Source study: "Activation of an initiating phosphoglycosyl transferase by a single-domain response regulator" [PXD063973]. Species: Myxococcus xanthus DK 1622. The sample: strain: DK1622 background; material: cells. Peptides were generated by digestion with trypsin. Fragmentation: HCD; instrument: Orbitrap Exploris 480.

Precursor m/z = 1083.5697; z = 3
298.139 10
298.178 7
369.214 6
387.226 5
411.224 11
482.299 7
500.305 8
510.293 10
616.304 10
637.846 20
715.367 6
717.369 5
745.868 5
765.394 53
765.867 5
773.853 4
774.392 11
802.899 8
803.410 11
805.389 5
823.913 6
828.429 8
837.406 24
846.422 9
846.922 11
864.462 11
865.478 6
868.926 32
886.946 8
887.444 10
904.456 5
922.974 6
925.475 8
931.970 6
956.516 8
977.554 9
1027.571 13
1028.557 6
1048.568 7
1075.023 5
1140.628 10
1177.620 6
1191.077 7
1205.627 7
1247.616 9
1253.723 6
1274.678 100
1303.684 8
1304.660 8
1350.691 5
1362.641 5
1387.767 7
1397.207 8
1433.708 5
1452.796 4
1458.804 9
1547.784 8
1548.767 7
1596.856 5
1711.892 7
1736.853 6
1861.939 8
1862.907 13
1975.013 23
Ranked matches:
1. TTIAILENYQREDGSVAIPEALVPYMGGLK (prob. 90%)
Mods: none
Formula: C145H234N36O46S
Calculated mass: 3247.6799 Da
Explained intensity: 61%
Backbone bonds with an ion: 14 of 29
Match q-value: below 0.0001
Taxon: Myxococcus xanthus
Observed mass: 3247.687 Da
Stretches of unproven order: T1-A4, L6-R11, E12-D13, P24-K30
What each peak is:
298.139 10 int PEA
298.178 7 b3-18
369.214 6 b4-18
387.226 5 b4
411.224 11 int AIPE
482.299 7 b5-18
500.305 8 b5
510.293 10 int PEALV
616.304 10 ?
637.846 20 y12^2
715.367 6 ?
717.369 5 ?
745.868 5 ?
765.394 53 y7
765.867 5 b13-17^2
773.853 4 ?
774.392 11 b13^2
802.899 8 b14^2
803.410 11 ?
805.389 5 ?
823.913 6 ?
828.429 8 ?
837.406 24 b15-18^2
846.422 9 b15^2
846.922 11 b15^2+i
864.462 11 y8
865.478 6 ?
868.926 32 ?
886.946 8 b16-18^2
887.444 10 b16-17^2
904.456 5 ?
922.974 6 ?
925.475 8 ?
931.970 6 ?
956.516 8 ?
977.554 9 y9
1027.571 13 ?
1028.557 6 ?
1048.568 7 y10
1075.023 5 ?
1140.628 10 ?
1177.620 6 y11
1191.077 7 ?
1205.627 7 ?
1247.616 9 ?
1253.723 6 ?
1274.678 100 y12
1303.684 8 b11
1304.660 8 ?
1350.691 5 ?
1362.641 5 ?
1387.767 7 y13
1397.207 8 ?
1433.708 5 ?
1452.796 4 ?
1458.804 9 y14
1547.784 8 b13
1548.767 7 ?
1596.856 5 ?
1711.892 7 ?
1736.853 6 ?
1861.939 8 b17
1862.907 13 ?
1975.013 23 b18
Likely co-fragmented peptide: GEGLVDGSQALLAQLVSADAPR (2+, m/z 1084.07): 616.304 is y6, 956.516 is y9, 1253.723 is y12, 1711.892 is y17